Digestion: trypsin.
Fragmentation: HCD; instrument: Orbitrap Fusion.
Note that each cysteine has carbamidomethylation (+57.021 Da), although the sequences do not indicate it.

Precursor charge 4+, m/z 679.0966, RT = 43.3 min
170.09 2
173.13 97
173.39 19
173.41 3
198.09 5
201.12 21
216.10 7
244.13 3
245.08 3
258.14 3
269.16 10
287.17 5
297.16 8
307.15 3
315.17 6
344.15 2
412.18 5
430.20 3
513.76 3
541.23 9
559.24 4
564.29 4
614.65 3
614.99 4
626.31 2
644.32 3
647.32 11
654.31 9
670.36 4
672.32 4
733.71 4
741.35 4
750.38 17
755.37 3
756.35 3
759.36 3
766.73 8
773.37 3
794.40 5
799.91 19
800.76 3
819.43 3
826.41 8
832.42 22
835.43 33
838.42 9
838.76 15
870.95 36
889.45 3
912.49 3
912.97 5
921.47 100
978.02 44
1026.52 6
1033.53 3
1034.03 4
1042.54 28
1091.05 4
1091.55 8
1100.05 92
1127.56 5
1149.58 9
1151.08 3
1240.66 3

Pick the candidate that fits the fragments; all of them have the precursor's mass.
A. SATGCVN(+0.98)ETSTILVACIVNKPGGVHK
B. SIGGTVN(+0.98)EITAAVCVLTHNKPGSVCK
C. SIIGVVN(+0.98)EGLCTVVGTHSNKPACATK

Which one? B, SIGGTVN(+0.98)EITAAVCVLTHNKPGSVCK. Matched b and y ions per candidate: 0 for A, 29 for B and 7 for C.

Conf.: 99%
What each peak is:
| m/z | ion |
|---|---|
| 307.15 | y2 |
| 647.32 | y6 |
| 889.45 | y8 |
| 297.16 | y8^3 |
| 1026.52 | y9 |
| 513.76 | y9^2 |
| 1127.56 | y10 |
| 564.29 | y10^2 |
| 1240.66 | y11 |
| 670.36 | y12^2 |
| 750.38 | y13^2 |
| 799.91 | y14^2 |
| 835.43 | y15^2 |
| 870.95 | y16^2 |
| 921.47 | y17^2 |
| 614.65 | y17^3 |
| 978.02 | y18^2 |
| 1042.54 | y19^2 |
| 1100.05 | y20^2 |
| 733.71 | y20^3 |
| 1149.58 | y21^2 |
| 766.73 | y21^3 |
| 838.42 | y24^3 |
| 201.12 | b2 |
| 258.14 | b3 |
| 315.17 | b4 |
| 759.36 | b8 |
| 912.97 | b18^2 |
| 1034.03 | b20^2 |
| 1033.53 | y19-18^2 |
| 1091.05 | y20-18^2 |
| 741.35 | b8-18 |
| 173.13 | a2 |
| 287.17 | a4 |
| 198.09 | int. GGT-18 |
| 216.10 | int. GGT |
| 244.13 | int. TAA |
| 245.08 | int. N(+0.98)E |
| 344.15 | int. VN(+0.98)E |
| 614.99 | y17^3 13C |
| 838.76 | y24^3 13C |
| 1091.55 | y20-18^2 13C |